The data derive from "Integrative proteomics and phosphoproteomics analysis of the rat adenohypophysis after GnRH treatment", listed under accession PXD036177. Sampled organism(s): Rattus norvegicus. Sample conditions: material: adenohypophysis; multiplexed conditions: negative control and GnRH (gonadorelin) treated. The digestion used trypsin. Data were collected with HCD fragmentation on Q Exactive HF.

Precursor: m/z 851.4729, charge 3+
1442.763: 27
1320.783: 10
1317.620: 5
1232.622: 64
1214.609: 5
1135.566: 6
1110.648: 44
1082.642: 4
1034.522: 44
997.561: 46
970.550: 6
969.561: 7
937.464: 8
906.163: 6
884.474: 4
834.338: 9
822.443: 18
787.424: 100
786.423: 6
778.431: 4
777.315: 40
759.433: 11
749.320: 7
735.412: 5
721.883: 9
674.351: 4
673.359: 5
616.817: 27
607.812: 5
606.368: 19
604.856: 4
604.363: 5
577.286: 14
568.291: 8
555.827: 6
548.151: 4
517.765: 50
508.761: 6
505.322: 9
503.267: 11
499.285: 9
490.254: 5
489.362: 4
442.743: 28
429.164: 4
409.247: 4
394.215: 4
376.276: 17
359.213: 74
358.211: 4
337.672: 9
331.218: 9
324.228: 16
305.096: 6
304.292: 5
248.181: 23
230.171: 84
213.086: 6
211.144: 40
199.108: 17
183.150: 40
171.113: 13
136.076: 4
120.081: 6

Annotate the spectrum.
int. PT-28 (171.11); int. PI-28 (183.15); int. PT (199.11); int. PI (211.14); int. PD (213.09); whole tag (230.17); int. IPI (324.23); y1 (376.28); int. PLPT (409.25); int. PDSE (429.16); b2 (490.25); y2 (505.32); y7-18(2+) (508.76); y7(2+) (517.77); y8(2+) (568.29); b3 (577.29); y3 (606.37); y9-18(2+) (607.81); y9(2+) (616.82); y10(2+) (673.36); y11(2+) (721.88); y4 (735.41); a5 (759.43); y12(2+) (778.43); b5 (787.42); y5 (822.44); b6 (884.47); y6 (937.46); a7 (969.56); b7 (997.56); y7 (1034.52); b8 (1110.65); y8 (1135.57); y9-18 (1214.61); y9 (1232.62); b10 (1320.78); y11 (1442.76)

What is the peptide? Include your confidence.
#1 [TMT6plex]-MESPIPILPLPTPDSETEK[TMT6plex] (99%)

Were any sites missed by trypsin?
Count: 0.